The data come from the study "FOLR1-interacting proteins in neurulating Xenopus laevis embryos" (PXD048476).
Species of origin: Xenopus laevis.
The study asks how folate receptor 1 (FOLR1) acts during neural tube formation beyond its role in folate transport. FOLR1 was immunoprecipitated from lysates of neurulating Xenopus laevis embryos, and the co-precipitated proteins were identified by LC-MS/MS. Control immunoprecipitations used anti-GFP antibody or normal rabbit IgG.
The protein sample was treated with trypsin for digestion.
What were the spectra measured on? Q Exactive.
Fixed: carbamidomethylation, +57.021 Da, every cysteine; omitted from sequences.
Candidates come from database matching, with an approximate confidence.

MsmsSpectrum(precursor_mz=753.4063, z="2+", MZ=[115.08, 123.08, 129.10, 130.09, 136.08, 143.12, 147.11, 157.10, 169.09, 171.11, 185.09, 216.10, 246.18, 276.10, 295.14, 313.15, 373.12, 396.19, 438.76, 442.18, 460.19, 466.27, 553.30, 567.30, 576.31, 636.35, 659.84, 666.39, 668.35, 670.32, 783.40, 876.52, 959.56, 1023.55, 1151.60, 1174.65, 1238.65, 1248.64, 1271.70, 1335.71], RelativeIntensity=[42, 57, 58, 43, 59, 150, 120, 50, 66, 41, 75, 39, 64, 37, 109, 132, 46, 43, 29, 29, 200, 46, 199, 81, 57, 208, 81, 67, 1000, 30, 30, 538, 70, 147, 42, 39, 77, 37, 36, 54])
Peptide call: GLPSQM(+15.99)PLISGYVK, probability 99%
Modified residues: oxidation on M6
Chemical formula: C68H112N16O20S
Monoisotopic mass: 1504.7960 Da
Error: +1.4 ppm
Matched intensity: 92%
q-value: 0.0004
Neutral mass: 1504.798 Da
Interpreted peaks: y1 147.11; y2 246.18; y4 466.27; y5 553.30; y6 666.39; y8 876.52; y8²⁺ 438.76; y9 1023.55; y10 1151.60; y10²⁺ 576.31; y11 1238.65; y12 1335.71; y12²⁺ 668.35; b2 171.11; y1-H2O 129.10; y1-NH3 130.09; y9-CH4SO 959.56; y10-H2O²⁺ 567.30; y11-CH4SO 1174.65; y12-CH4SO 1271.70; y12-CH4SO²⁺ 636.35; y12-NH3²⁺ 659.84; a2 143.12; PS-CO internal 157.10; PS internal 185.09; SQ internal 216.10; QM(+15.99) internal 276.10; PSQ-H2O internal 295.14; PSQ internal 313.15; PSQM(+15.99) internal 460.19; PSQM(+15.99)PL internal 670.32; imm. Y 136.08